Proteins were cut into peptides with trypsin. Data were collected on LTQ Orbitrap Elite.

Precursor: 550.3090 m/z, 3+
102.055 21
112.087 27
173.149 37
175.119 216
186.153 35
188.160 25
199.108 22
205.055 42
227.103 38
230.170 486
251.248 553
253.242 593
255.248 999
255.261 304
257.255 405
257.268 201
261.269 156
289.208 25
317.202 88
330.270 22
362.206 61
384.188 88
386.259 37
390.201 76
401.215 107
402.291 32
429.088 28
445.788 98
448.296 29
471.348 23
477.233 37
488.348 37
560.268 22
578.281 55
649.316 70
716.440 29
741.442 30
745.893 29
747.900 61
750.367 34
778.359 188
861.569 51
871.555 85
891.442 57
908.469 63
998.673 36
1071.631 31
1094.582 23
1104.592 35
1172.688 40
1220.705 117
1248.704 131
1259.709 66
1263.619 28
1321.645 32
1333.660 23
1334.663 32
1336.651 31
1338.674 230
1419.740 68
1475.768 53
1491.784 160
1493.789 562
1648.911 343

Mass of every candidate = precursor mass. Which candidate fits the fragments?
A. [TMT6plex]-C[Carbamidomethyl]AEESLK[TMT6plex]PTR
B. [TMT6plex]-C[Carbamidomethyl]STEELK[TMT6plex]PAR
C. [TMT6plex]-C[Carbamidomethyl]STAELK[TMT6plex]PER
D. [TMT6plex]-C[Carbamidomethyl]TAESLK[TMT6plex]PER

[TMT6plex]-C[Carbamidomethyl]STAELK[TMT6plex]PER, candidate C. Matches among the b and y ions: 3 for A, 7 for B, 13 for C and 8 for D.

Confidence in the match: very high
Ion assignments: 230.170: tag ion, 1648.911: precursor, 175.119: y1, 778.359: b5, 1248.704: b7, 1220.705: a7, 401.215: y3, 384.188: y3-NH3, 871.555: y5, 390.201: b1, 649.316: b4, 1259.709: y9, 362.206: a1, 891.442: b6, 578.281: b3, 1172.688: y8, 477.233: b2, 750.367: a5, 1071.631: y7, 741.442: y4-NH3, 112.087: R-NH3 immonium, 560.268: b3-H2O, 102.055: E immonium